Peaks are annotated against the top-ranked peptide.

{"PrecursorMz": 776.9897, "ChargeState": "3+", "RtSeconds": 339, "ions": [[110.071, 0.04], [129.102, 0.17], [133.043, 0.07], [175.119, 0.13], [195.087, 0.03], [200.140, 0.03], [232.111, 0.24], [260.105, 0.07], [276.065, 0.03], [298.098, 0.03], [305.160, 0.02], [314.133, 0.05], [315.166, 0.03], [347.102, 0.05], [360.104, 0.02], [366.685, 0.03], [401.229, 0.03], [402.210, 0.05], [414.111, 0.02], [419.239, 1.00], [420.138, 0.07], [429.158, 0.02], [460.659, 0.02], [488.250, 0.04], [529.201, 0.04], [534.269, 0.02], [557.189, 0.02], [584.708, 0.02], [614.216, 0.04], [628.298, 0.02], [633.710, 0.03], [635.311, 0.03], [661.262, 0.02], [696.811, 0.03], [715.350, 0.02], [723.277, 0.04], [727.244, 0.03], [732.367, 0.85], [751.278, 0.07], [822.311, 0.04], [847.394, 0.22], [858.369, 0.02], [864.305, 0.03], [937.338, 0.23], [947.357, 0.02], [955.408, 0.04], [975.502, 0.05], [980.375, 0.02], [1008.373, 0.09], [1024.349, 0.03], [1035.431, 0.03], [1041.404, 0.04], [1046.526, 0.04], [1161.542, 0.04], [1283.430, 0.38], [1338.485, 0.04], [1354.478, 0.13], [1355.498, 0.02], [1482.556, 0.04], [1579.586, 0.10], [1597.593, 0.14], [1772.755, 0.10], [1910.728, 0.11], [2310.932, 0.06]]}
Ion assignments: imm. H at 110.071, a1 at 133.043, y1 at 175.119, internal-HG at 195.087, internal-AK at 200.140, a2 at 232.111, b2 at 260.105, internal-C[Carbamidomethyl]D at 276.065, internal-C[Carbamidomethyl]H at 298.098, y2-17 at 305.160, internal-DPT at 314.133, internal-DAK at 315.166, internal-DAC[Carbamidomethyl] at 347.102, y6^2 at 366.685, y3-18 at 401.229, y3-17 at 402.210, y3 at 419.239, b3 at 420.138, internal-DPTD at 429.158, y8^2 at 488.250, a4 at 529.201, y4 at 534.269, b4 at 557.189, b10^2 at 584.708, b5 at 614.216, y5 at 635.311, y12^2 at 696.811, y6-17 at 715.350, a6 at 723.277, y6 at 732.367, b6 at 751.278, b7 at 822.311, y7 at 847.394, y15^2 at 858.369, b8 at 937.338, b17-17^2 at 947.357, y17^2 at 955.408, y8 at 975.502, a9 at 980.375, b9 at 1008.373, y18^2 at 1035.431, y9 at 1046.526, y10 at 1161.542, b11 at 1283.430, b12 at 1354.478, b13 at 1482.556, b14-18 at 1579.586, b14 at 1597.593, y16 at 1772.755, b17 at 1910.728
Matches:
* C[Carbamidomethyl]VC[Carbamidomethyl]HGHADAC[Carbamidomethyl]DAKDPTDPFR - confident
Chemical formula: C94H141N31O33S3 | Calculated monoisotopic mass: 2327.9470 Da | Share of listed intensity explained: 90% | Bond coverage: 17 of 19

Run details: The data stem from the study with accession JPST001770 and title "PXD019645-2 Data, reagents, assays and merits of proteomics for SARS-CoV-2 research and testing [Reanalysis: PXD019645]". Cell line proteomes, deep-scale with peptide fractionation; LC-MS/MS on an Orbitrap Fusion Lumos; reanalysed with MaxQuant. Proteolysis was carried out with trypsin. Mass spectrometer: Orbitrap Fusion Lumos.